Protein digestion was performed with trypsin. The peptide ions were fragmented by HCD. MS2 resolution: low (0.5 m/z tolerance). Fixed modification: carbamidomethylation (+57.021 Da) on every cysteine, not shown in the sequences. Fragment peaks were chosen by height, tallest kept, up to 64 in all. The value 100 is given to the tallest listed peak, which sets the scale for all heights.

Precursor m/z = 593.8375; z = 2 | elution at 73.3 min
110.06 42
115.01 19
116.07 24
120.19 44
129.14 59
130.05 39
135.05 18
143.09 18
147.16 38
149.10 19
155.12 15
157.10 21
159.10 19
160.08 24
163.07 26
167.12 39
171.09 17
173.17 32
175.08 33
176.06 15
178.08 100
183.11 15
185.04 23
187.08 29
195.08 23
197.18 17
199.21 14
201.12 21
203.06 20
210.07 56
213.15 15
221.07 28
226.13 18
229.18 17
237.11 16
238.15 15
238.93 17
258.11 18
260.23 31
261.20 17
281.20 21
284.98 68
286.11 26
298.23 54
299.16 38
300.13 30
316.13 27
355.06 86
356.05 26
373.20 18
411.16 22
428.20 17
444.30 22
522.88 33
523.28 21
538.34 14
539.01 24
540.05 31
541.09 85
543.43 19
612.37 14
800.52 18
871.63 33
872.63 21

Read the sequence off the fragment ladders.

The precursor, m/z 593.8375 with charge state 2+, has neutral mass 1185.660 Da.

From a start of water plus a proton (19.018), the y ions read from the C-terminal end:
y1 147.16: +128.14 = K/Q
y2 260.23: +113.07 = L/I
y3 373.20: +112.97 = L/I
y4 444.30: +71.10 = A
y5 543.43: +99.13 = V
y7 800.52: +257.09 = perhaps A + W, or C(+57.02) + P, or E + K/Q, or R + T (order unknown)
y8 871.63: +71.11 = A
Gap between the last y ion and the whole peptide (MH+): 315.04 = perhaps E + W (order unknown)

The b ladder begins at 1.007 (a proton) and is read from the N-terminus:
b2 203.06: +202.05 = perhaps A + M, or D + S, or T + T (order unknown)
b3 316.13: +113.07 = L/I

From these steps alone: <202.05>LA<257.09>VALL(K/Q). L is written for L/I.

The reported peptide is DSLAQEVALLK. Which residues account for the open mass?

DS accounts for the 202.05 gap (calc. 202.059).
QE accounts for the 257.09 gap (calc. 257.101).
Total: 1185.661 Da calculated, 1185.660 Da from the precursor.

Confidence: 0.99
Peak identities: 129.14 = y1-H2O+, 298.23 = b3-H2O+, 147.16 = y1+, 175.08 = a2+, 871.63 = y8+, 260.23 = y2+, 316.13 = b3+, 185.04 = b2-H2O+, 444.30 = y4+, 872.63 = y8+ isotope, 203.06 = b2+, 543.43 = y5+, 800.52 = y7+, 373.20 = y3+